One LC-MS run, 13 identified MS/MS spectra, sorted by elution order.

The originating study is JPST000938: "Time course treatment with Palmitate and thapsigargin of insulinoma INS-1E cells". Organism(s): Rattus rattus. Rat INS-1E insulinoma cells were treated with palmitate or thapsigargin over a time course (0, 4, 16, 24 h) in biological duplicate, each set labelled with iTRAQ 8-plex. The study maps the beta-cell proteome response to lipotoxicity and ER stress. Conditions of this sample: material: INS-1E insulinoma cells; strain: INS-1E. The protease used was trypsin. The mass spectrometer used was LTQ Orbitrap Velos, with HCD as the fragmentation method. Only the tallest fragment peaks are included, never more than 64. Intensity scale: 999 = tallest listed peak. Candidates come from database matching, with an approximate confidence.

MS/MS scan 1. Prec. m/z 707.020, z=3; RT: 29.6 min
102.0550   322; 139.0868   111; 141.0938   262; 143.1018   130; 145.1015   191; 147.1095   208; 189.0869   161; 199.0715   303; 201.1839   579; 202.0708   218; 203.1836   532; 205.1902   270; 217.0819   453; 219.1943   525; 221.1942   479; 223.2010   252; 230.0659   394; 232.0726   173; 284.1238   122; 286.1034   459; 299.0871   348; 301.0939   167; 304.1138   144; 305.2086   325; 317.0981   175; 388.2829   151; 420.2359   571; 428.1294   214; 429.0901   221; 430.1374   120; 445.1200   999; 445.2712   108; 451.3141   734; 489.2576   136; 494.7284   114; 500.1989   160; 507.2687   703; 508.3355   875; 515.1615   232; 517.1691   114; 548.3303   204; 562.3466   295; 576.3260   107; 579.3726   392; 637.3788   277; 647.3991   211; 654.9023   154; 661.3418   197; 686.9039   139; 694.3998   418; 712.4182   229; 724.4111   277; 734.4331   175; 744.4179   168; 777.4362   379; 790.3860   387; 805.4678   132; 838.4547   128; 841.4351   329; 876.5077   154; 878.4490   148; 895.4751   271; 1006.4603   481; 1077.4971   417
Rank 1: [iTRAQ8plex]-DSPGETDAFGNSEGK[iTRAQ8plex]
Match confidence: 0.99
Runners-up: -
Mods: an iTRAQ 8-plex tag on the N-terminus and an iTRAQ 8-plex tag on K15
Fragment ions: imm. E = 102.0550, internal PGE = 284.1238, whole tag = 305.2086, b_1 = 420.2359, y_1 = 451.3141, b_2-H2O = 489.2576, internal PGETD = 500.1989, b_2 = 507.2687, y_2 = 508.3355, a_3 = 576.3260, y_3 = 637.3788, b_4 = 661.3418, y_4 = 724.4111, b_5 = 790.3860, y_5 = 838.4547, y_6-NH3 = 878.4490, y_6 = 895.4751, b_7 = 1006.4603, b_8 = 1077.4971

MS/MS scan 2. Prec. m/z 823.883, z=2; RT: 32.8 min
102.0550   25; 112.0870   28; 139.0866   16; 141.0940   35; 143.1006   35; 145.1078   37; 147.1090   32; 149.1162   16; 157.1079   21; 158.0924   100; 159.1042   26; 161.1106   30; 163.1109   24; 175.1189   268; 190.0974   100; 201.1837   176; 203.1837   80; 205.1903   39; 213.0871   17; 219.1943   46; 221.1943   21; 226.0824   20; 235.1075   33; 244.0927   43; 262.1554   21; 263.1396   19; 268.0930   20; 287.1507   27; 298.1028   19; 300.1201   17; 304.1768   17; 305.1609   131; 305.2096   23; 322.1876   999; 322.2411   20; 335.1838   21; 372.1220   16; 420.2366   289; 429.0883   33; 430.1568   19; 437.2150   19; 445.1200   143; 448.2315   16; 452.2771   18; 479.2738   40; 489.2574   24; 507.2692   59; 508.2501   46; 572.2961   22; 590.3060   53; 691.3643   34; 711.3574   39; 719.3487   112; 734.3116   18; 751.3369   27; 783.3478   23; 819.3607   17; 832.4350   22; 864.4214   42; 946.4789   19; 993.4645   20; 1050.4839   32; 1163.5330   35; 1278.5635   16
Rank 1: [iTRAQ8plex]-DSM[Oxidation]EINEADFR
Match confidence: 0.99
Runners-up: -
Mods: an iTRAQ 8-plex tag on the N-terminus and oxidation on M3
Fragment ions: imm. E = 102.0550, imm. R-NH3 = 112.0870, y_1-H2O = 157.1079, y_1-NH3 = 158.0924, y_1 = 175.1189, internal NE-H2O = 226.0824, internal NE = 244.0927, y_2-H2O = 304.1768, y_2-NH3 = 305.1609, whole tag = 305.2096, y_2 = 322.1876, b_1 = 420.2366, internal NEAD = 430.1568, y_3 = 437.2150, a_2 = 479.2738, b_2-H2O = 489.2574, b_2 = 507.2692, y_4 = 508.2501, b_3-CH4SO = 590.3060, b_4-CH4SO = 719.3487, y_6-NH3 = 734.3116, y_6 = 751.3369, b_4 = 783.3478, b_5-CH4SO = 832.4350, y_7 = 864.4214, b_6-CH4SO = 946.4789, y_8 = 993.4645, y_10-CH4SO = 1163.5330

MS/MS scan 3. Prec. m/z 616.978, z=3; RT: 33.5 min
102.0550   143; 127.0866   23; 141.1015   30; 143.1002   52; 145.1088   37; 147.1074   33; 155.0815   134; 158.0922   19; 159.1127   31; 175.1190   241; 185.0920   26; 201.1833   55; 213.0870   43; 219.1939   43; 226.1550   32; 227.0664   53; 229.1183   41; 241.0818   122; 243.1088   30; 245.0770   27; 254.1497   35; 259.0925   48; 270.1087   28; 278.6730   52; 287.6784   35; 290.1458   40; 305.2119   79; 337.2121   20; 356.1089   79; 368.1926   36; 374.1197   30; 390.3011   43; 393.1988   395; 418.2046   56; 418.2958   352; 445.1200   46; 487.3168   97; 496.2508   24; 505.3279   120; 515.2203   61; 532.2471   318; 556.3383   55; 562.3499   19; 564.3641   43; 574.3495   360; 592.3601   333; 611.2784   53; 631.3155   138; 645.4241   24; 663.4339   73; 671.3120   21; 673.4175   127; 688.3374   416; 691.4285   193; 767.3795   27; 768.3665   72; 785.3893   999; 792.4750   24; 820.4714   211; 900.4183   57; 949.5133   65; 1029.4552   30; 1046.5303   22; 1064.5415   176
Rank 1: [iTRAQ8plex]-LSSVEEDPGVNQDR
Match confidence: 0.99
Runners-up: -
Mods: an iTRAQ 8-plex tag on the N-terminus
Fragment ions: imm. E = 102.0550, internal PG-CO = 127.0866, internal PG = 155.0815, y_1-NH3 = 158.0922, y_1 = 175.1190, internal DP-CO = 185.0920, internal DP = 213.0870, internal ED-H2O = 227.0664, internal VE = 229.1183, internal EE-H2O = 241.0818, internal NQ = 243.1088, internal ED = 245.0770, internal PGV = 254.1497, internal EE = 259.0925, internal DPG = 270.1087, y_2 = 290.1458, whole tag = 305.2119, internal EED-H2O = 356.1089, internal PGVN = 368.1926, internal EED = 374.1197, a_1 = 390.3011, y_7^2 = 393.1988, y_3 = 418.2046, b_1 = 418.2958, b_2-H2O = 487.3168, internal PGVNQ = 496.2508, b_2 = 505.3279, y_4 = 532.2471, a_3 = 564.3641, b_3-H2O = 574.3495, b_3 = 592.3601, internal PGVNQD = 611.2784, y_5 = 631.3155, a_4 = 663.4339, y_6-NH3 = 671.3120, b_4-H2O = 673.4175, y_6 = 688.3374, b_4 = 691.4285, y_7-H2O = 767.3795, y_7-NH3 = 768.3665, y_7 = 785.3893, a_5 = 792.4750, b_5 = 820.4714, y_8 = 900.4183, b_6 = 949.5133, y_9 = 1029.4552, b_7-H2O = 1046.5303, b_7 = 1064.5415

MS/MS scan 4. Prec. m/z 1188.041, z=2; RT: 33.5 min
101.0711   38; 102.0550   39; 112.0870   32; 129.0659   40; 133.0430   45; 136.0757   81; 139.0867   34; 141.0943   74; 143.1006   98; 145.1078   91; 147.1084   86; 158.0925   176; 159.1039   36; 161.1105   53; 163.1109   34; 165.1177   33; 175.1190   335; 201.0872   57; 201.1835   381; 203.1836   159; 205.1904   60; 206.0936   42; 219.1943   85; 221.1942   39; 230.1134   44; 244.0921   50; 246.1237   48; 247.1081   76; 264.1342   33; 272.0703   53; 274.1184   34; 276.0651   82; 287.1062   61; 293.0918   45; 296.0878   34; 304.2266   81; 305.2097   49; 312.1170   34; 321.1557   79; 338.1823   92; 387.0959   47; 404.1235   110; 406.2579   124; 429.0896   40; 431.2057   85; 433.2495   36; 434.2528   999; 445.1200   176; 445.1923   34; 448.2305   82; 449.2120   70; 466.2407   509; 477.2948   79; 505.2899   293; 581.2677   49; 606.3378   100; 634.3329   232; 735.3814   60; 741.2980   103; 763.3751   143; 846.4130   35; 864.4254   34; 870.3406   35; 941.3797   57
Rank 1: [iTRAQ8plex]-EAEETQNSLQAEC[Carbamidomethyl]DQYR
Match confidence: 0.99
Runners-up: -
Mods: an iTRAQ 8-plex tag on the N-terminus and carbamidomethylation on C13
Fragment ions: imm. Q = 101.0711, imm. E = 102.0550, imm. R-NH3 = 112.0870, imm. C(cam) = 133.0430, imm. Y = 136.0757, y_1-NH3 = 158.0925, y_1 = 175.1190, internal AE = 201.0872, internal TQ = 230.1134, internal DQ = 244.0921, internal C[Carbamidomethyl]D = 276.0651, whole tag = 305.2097, y_2-NH3 = 321.1557, y_2 = 338.1823, internal C[Carbamidomethyl]DQ = 404.1235, a_1 = 406.2579, b_1 = 434.2528, y_3-H2O = 448.2305, y_3-NH3 = 449.2120, y_3 = 466.2407, a_2 = 477.2948, b_2 = 505.2899, y_4 = 581.2677, a_3 = 606.3378, b_3 = 634.3329, a_4 = 735.3814, y_5 = 741.2980, b_4 = 763.3751, b_5-H2O = 846.4130, b_5 = 864.4254, y_6 = 870.3406, y_7 = 941.3797

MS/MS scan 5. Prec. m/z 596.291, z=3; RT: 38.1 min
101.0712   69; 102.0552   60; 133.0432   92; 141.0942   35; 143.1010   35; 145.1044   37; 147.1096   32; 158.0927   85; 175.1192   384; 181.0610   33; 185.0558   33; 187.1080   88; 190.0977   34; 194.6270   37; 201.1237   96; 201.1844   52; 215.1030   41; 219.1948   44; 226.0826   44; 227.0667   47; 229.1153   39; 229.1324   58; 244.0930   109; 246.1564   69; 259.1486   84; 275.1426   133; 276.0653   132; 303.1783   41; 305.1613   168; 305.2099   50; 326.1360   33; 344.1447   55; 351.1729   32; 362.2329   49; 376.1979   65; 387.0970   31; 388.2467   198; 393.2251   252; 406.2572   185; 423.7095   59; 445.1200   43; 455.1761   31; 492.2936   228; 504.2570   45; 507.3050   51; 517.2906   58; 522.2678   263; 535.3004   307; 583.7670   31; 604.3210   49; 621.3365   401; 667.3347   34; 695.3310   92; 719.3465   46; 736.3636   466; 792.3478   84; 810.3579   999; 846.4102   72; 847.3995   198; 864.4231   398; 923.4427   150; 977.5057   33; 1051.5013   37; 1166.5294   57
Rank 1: [iTRAQ8plex]-TEC[Carbamidomethyl]DIQDVEFAR
Match confidence: 0.99
Runners-up: -
Mods: an iTRAQ 8-plex tag on the N-terminus and carbamidomethylation on C3
Fragment ions: imm. Q = 101.0712, imm. E = 102.0552, imm. C(cam) = 133.0432, y_1-NH3 = 158.0927, y_1 = 175.1192, internal DV-CO = 187.1080, internal DI-CO = 201.1237, internal DV = 215.1030, internal DI = 229.1153, y_2-NH3 = 229.1324, internal QD = 244.0930, y_2 = 246.1564, internal C[Carbamidomethyl]D = 276.0653, whole tag = 305.2099, internal DVE-H2O = 326.1360, internal DVE = 344.1447, y_3-NH3 = 376.1979, y_3 = 393.2251, b_1 = 406.2572, y_7-H2O^2 = 423.7095, y_4-H2O = 504.2570, a_2 = 507.3050, b_2-H2O = 517.2906, y_4 = 522.2678, b_2 = 535.3004, y_5 = 621.3365, a_3 = 667.3347, b_3 = 695.3310, y_6 = 736.3636, b_4-H2O = 792.3478, b_4 = 810.3579, y_7-H2O = 846.4102, y_7-NH3 = 847.3995, y_7 = 864.4231, b_5 = 923.4427, y_8 = 977.5057, b_6 = 1051.5013, b_7 = 1166.5294

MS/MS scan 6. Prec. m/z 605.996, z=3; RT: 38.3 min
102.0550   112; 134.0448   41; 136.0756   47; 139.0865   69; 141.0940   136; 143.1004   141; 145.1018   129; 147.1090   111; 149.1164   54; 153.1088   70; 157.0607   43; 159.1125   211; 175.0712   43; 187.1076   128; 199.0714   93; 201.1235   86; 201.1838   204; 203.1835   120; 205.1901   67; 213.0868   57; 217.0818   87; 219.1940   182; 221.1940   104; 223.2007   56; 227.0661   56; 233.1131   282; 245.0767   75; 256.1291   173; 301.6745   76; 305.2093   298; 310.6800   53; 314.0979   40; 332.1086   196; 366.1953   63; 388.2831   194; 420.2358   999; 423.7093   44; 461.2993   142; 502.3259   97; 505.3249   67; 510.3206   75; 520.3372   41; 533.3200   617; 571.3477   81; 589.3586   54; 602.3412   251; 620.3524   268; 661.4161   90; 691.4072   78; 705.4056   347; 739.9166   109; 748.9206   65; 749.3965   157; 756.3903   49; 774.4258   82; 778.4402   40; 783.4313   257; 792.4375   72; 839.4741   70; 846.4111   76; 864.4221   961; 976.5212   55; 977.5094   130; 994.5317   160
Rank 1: [iTRAQ8plex]-DISEDLK[iTRAQ8plex]SSVD
Match confidence: 0.99
Runners-up: -
Mods: an iTRAQ 8-plex tag on the N-terminus and an iTRAQ 8-plex tag on K7
Fragment ions: imm. E = 102.0550, y_1 = 134.0448, internal SS-H2O = 157.0607, internal SV-CO = 159.1125, internal SS = 175.0712, internal SV = 187.1076, internal SE-H2O = 199.0714, internal IS = 201.1235, internal SE = 217.0818, internal ED-H2O = 227.0661, y_2 = 233.1131, internal ED = 245.0767, whole tag = 305.2093, internal SED-H2O = 314.0979, internal SED = 332.1086, b_1 = 420.2358, internal K[iTRAQ8plex]S-H2O = 502.3259, a_2 = 505.3249, internal K[iTRAQ8plex]S = 520.3372, b_2 = 533.3200, b_3-H2O = 602.3412, b_3 = 620.3524, internal DLK[iTRAQ8plex] = 661.4161, b_7^2 = 705.4056, b_8-H2O^2 = 739.9166, b_8^2 = 748.9206, b_4 = 749.3965, b_9-H2O^2 = 783.4313, b_9^2 = 792.4375, y_5 = 839.4741, b_5-H2O = 846.4111, b_5 = 864.4221, b_6 = 977.5094

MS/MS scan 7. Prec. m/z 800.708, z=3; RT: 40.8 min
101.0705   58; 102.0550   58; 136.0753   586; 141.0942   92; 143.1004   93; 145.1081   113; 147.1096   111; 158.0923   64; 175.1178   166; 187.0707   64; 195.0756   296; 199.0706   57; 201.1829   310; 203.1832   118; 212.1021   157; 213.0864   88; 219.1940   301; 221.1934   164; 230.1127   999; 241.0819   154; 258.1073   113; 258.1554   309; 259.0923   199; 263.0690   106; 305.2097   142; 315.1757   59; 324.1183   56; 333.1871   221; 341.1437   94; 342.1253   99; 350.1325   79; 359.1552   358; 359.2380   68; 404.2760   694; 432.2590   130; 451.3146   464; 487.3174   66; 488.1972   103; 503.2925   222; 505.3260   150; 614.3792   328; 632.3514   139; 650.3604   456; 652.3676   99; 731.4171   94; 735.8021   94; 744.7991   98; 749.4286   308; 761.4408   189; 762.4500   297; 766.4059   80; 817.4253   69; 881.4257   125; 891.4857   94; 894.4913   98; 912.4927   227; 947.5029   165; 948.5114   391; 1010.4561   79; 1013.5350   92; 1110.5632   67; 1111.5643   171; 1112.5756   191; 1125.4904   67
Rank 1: [iTRAQ8plex]-VTM[Oxidation]NDEDM[Oxidation]DTYVFAVGTR
Match confidence: 0.99
Runners-up: -
Mods: an iTRAQ 8-plex tag on the N-terminus, oxidation on M3 and oxidation on M8
Fragment ions: imm. E = 102.0550, imm. Y = 136.0753, y_1-NH3 = 158.0923, y_1 = 175.1178, y_2-H2O = 258.1554, internal DM[Oxidation] = 263.0690, whole tag = 305.2097, y_3-H2O = 315.1757, y_3 = 333.1871, b_1 = 404.2760, y_4 = 432.2590, b_2-H2O = 487.3174, y_5 = 503.2925, b_2 = 505.3260, y_6-H2O = 632.3514, y_6 = 650.3604, b_3 = 652.3676, y_7-H2O = 731.4171, y_7 = 749.4286, b_4 = 766.4059, b_5-CH4SO = 817.4253, b_5 = 881.4257, y_8-H2O = 894.4913, y_8 = 912.4927, b_6 = 1010.4561, y_9 = 1013.5350, y_10-H2O = 1110.5632, b_7 = 1125.4904

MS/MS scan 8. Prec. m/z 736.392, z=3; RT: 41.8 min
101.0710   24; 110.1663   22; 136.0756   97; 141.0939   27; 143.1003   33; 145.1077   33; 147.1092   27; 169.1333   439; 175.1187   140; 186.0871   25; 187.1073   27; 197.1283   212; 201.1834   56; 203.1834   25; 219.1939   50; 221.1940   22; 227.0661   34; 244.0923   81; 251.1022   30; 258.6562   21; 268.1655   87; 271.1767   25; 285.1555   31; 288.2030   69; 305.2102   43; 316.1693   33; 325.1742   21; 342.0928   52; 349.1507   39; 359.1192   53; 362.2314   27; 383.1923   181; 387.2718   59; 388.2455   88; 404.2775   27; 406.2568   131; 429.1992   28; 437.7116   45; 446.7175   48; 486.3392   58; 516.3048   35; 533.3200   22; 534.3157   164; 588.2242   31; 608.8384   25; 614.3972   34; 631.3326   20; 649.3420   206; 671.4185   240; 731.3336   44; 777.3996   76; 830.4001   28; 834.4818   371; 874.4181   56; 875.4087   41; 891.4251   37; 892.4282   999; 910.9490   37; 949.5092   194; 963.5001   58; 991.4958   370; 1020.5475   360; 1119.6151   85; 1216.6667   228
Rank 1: [iTRAQ8plex]-TQDQDVPVADYGQVVLR
Match confidence: 0.99
Runners-up: -
Mods: an iTRAQ 8-plex tag on the N-terminus
Fragment ions: imm. Q = 101.0710, imm. Y = 136.0756, internal VP-CO = 169.1333, y_1 = 175.1187, internal GQ = 186.0871, internal VP = 197.1283, internal QD = 244.0923, internal PVA = 268.1655, y_2-NH3 = 271.1767, internal GQV = 285.1555, y_2 = 288.2030, whole tag = 305.2102, internal YGQ = 349.1507, internal DQD = 359.1192, internal PVAD = 383.1923, y_3 = 387.2718, b_1 = 406.2568, y_4 = 486.3392, b_2-H2O = 516.3048, b_2 = 534.3157, y_11^2 = 608.8384, y_5 = 614.3972, b_3-H2O = 631.3326, b_3 = 649.3420, y_6 = 671.4185, b_4 = 777.3996, y_7 = 834.4818, b_5-H2O = 874.4181, b_5-NH3 = 875.4087, b_5 = 892.4282, y_8 = 949.5092, a_6 = 963.5001, b_6 = 991.4958, y_9 = 1020.5475, y_10 = 1119.6151, y_11 = 1216.6667

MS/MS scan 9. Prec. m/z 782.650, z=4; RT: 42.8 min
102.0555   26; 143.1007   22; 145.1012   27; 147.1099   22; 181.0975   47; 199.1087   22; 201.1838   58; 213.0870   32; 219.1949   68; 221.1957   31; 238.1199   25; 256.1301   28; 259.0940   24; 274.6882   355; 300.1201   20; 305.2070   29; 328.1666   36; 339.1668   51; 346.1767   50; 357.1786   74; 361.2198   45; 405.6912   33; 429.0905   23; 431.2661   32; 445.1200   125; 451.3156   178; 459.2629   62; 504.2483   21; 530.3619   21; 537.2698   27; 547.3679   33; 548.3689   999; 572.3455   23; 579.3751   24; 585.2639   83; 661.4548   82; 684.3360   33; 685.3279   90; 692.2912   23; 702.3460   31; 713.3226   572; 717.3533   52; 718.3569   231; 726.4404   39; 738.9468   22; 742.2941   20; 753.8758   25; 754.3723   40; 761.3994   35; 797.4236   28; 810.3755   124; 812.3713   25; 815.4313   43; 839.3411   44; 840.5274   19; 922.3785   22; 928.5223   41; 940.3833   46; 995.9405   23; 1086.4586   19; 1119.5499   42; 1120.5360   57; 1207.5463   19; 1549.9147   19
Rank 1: [Acetyl]-AEGERQPPPDSSEETPSATPTFIIPK[iTRAQ8plex]
Match confidence: 0.90
Runners-up: -
Mods: acetylation on the N-terminus and an iTRAQ 8-plex tag on K26
Fragment ions: imm. E = 102.0555, internal TP-H2O = 181.0975, internal TP = 199.1087, internal PD = 213.0870, internal PSA-H2O = 238.1199, internal PSA = 256.1301, internal EE = 259.0940, y_2^2 = 274.6882, b_3 = 300.1201, internal PTF-H2O = 328.1666, internal PTF = 346.1767, internal TPSA = 357.1786, b_7^2 = 405.6912, y_1 = 451.3156, internal PTFI = 459.2629, y_2-H2O = 530.3619, y_2 = 548.3689, internal PTFII = 572.3455, b_5 = 585.2639, y_3 = 661.4548, a_6 = 685.3279, b_6 = 713.3226, b_7 = 810.3755, b_19-H2O^2 = 995.9405

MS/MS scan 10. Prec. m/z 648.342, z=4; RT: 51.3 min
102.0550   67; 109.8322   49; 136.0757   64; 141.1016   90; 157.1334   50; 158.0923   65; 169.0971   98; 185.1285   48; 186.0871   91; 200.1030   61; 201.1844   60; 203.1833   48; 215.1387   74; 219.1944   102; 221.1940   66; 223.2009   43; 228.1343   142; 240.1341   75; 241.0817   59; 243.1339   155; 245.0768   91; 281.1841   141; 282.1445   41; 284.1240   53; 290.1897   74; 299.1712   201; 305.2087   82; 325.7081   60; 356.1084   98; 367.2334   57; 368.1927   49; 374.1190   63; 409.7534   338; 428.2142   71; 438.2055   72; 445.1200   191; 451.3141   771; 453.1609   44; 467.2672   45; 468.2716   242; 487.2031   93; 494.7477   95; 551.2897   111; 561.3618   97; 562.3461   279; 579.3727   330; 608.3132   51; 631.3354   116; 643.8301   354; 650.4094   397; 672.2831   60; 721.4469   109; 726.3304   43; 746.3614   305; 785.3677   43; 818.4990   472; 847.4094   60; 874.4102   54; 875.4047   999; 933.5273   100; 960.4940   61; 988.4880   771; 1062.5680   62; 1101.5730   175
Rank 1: [iTRAQ8plex]-YYDEIINALEEDPAAQK[iTRAQ8plex]
Match confidence: 0.99
Runners-up: -
Mods: an iTRAQ 8-plex tag on the N-terminus and an iTRAQ 8-plex tag on K17
Fragment ions: imm. E = 102.0550, imm. Y = 136.0757, internal PA-CO = 141.1016, internal AL-CO = 157.1334, internal NA-CO = 158.0923, internal PA = 169.0971, internal AL = 185.1285, internal NA = 186.0871, internal AQ = 200.1030, internal EI-CO = 215.1387, internal IN = 228.1343, internal PAA = 240.1341, internal EI = 243.1339, internal DE = 245.0768, internal DPA = 284.1240, y_2^2 = 290.1897, internal INA = 299.1712, whole tag = 305.2087, y_3^2 = 325.7081, internal EED-H2O = 356.1084, internal PAAQ = 368.1927, internal EED = 374.1190, y_5^2 = 409.7534, internal NALE = 428.2142, y_1 = 451.3141, y_6^2 = 467.2672, b_1 = 468.2716, internal LEED = 487.2031, y_2-H2O = 561.3618, y_2-NH3 = 562.3461, y_2 = 579.3727, b_2 = 631.3354, parent-H2O^4 = 643.8301, y_3 = 650.4094, y_4 = 721.4469, b_3 = 746.3614, y_5 = 818.4990, a_4 = 847.4094, b_4 = 875.4047, y_6 = 933.5273, a_5 = 960.4940, b_5 = 988.4880, y_7 = 1062.5680, b_6 = 1101.5730

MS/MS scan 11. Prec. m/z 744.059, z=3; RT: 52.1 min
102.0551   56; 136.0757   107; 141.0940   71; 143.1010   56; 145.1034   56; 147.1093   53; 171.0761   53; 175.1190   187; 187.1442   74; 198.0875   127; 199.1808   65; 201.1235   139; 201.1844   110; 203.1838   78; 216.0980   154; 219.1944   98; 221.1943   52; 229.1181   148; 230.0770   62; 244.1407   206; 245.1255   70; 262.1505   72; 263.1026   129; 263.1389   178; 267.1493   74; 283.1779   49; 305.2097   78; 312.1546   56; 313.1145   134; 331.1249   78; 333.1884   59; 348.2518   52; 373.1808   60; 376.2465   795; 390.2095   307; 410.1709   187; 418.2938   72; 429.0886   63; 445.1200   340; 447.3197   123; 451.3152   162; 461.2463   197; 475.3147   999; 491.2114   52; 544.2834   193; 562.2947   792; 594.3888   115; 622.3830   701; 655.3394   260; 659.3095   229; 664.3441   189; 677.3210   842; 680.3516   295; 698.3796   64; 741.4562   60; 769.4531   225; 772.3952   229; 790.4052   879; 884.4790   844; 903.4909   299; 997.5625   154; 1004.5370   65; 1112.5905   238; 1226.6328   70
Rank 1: [iTRAQ8plex]-AVFFDLDNTLIDTAGASR
Match confidence: 0.99
Runners-up: -
Mods: an iTRAQ 8-plex tag on the N-terminus
Fragment ions: y_1 = 175.1190, internal NT-H2O = 198.0875, internal DL-CO = 201.1235, internal NT = 216.0980, internal DL = 229.1181, internal DN = 230.0770, y_2-H2O = 244.1407, y_2-NH3 = 245.1255, y_2 = 262.1505, internal FD = 263.1026, whole tag = 305.2097, internal DNT-H2O = 313.1145, internal DNT = 331.1249, y_3 = 333.1884, a_1 = 348.2518, y_4-NH3 = 373.1808, b_1 = 376.2465, y_4 = 390.2095, internal FFD = 410.1709, a_2 = 447.3197, y_5 = 461.2463, b_2 = 475.3147, internal FDLD = 491.2114, y_6-H2O = 544.2834, y_6 = 562.2947, a_3 = 594.3888, b_3 = 622.3830, y_7-H2O = 659.3095, y_7 = 677.3210, a_4 = 741.4562, b_4 = 769.4531, y_8-H2O = 772.3952, y_8 = 790.4052, b_5 = 884.4790, y_9 = 903.4909, b_6 = 997.5625, y_10 = 1004.5370, b_7 = 1112.5905, b_8 = 1226.6328

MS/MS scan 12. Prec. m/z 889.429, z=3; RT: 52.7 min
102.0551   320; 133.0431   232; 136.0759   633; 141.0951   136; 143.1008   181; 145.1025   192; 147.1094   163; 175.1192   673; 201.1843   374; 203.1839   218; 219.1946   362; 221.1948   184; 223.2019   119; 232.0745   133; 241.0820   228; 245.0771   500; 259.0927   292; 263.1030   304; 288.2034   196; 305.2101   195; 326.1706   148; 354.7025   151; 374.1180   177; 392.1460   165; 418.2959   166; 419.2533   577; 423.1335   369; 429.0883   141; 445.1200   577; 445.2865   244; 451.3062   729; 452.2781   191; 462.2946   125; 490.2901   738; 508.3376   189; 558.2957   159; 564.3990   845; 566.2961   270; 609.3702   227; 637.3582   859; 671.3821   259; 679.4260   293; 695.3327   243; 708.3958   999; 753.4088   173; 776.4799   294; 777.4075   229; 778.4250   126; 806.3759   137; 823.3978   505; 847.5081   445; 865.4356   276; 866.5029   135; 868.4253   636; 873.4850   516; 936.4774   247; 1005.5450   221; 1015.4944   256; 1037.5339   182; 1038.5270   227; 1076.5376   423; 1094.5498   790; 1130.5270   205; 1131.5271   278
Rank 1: [iTRAQ8plex]-NAFAC[Carbamidomethyl]FDEEAIGTIQEDYLR
Match confidence: 0.99
Runners-up: -
Mods: an iTRAQ 8-plex tag on the N-terminus and carbamidomethylation on C5
Fragment ions: imm. E = 102.0551, imm. C(cam) = 133.0431, imm. Y = 136.0759, y_1 = 175.1192, internal AC[Carbamidomethyl] = 232.0745, internal EE-H2O = 241.0820, internal DE = 245.0771, internal EE = 259.0927, internal FD = 263.1030, y_2 = 288.2034, whole tag = 305.2101, internal DEE = 374.1180, internal FDE = 392.1460, b_1 = 419.2533, internal C[Carbamidomethyl]FD = 423.1335, a_2 = 462.2946, b_2 = 490.2901, y_4 = 566.2961, a_3 = 609.3702, b_3 = 637.3582, y_5 = 695.3327, b_4 = 708.3958, y_6-NH3 = 806.3759, y_6 = 823.3978, b_5 = 868.4253, y_7 = 936.4774, b_6 = 1015.4944, y_8 = 1037.5339, y_8 13C = 1038.5270, y_9-H2O = 1076.5376, y_9 = 1094.5498, b_7 = 1130.5270, b_7 13C = 1131.5271

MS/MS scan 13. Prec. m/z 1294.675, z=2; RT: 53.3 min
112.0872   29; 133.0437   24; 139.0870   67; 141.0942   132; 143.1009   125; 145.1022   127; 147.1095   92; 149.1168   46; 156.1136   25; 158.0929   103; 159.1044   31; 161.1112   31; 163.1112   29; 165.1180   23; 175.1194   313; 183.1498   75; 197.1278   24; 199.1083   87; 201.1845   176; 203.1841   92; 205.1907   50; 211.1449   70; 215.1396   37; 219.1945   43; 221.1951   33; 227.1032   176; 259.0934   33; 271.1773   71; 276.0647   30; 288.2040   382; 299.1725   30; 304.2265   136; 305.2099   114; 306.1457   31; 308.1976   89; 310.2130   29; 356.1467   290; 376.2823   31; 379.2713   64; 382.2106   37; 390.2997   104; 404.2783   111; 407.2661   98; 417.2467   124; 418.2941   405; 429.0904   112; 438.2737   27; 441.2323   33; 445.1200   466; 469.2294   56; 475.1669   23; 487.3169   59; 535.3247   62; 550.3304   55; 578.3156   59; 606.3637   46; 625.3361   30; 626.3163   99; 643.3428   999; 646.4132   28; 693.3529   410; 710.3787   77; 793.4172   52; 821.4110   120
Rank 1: [iTRAQ8plex]-LC[Carbamidomethyl]DQPPLVQAIFSGDPEEIR
Match confidence: 0.90
Runners-up: -
Mods: an iTRAQ 8-plex tag on the N-terminus and carbamidomethylation on C2
Fragment ions: imm. R-NH3 = 112.0872, imm. C(cam) = 133.0437, y_1-NH3 = 158.0929, y_1 = 175.1194, internal PL-CO = 183.1498, internal PE-CO = 199.1083, internal PL = 211.1449, internal PE = 227.1032, internal EE = 259.0934, y_2-NH3 = 271.1773, internal C[Carbamidomethyl]D = 276.0647, y_2 = 288.2040, internal VQA = 299.1725, whole tag = 305.2099, internal PPL = 308.1976, internal PLV = 310.2130, internal PEE = 356.1467, a_1 = 390.2997, internal PPLV = 407.2661, y_3 = 417.2467, b_1 = 418.2941, internal PLVQ = 438.2737, internal PEEI = 469.2294, internal PPLVQ = 535.3247, a_2 = 550.3304, internal PPLVQA = 606.3637, y_5-H2O = 625.3361, y_5-NH3 = 626.3163, y_5 = 643.3428, b_3 = 693.3529, a_4 = 793.4172, b_4 = 821.4110